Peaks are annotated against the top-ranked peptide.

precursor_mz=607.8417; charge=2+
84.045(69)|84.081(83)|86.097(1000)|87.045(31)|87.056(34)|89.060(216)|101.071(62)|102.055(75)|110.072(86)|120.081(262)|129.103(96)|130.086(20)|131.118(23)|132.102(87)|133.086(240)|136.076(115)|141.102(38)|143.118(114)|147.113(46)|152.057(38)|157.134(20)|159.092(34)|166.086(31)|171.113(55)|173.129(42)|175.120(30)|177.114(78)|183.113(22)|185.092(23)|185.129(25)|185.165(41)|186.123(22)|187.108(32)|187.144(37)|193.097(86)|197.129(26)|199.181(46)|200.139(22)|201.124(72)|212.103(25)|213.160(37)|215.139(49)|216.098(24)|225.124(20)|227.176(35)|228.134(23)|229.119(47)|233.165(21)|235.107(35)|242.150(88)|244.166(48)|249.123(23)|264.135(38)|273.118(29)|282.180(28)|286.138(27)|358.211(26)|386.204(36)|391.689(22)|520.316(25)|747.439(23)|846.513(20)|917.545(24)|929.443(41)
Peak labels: -
Likeliest peptide: no reliable match
Neutral mass: 1213.669 Da

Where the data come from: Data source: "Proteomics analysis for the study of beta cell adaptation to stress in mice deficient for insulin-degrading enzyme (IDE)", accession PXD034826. The origin of the sample is Mus musculus. Enzyme used for proteolysis: trypsin. Run on timsTOF. Charge deconvolution was applied to those fragments whose charge was readable.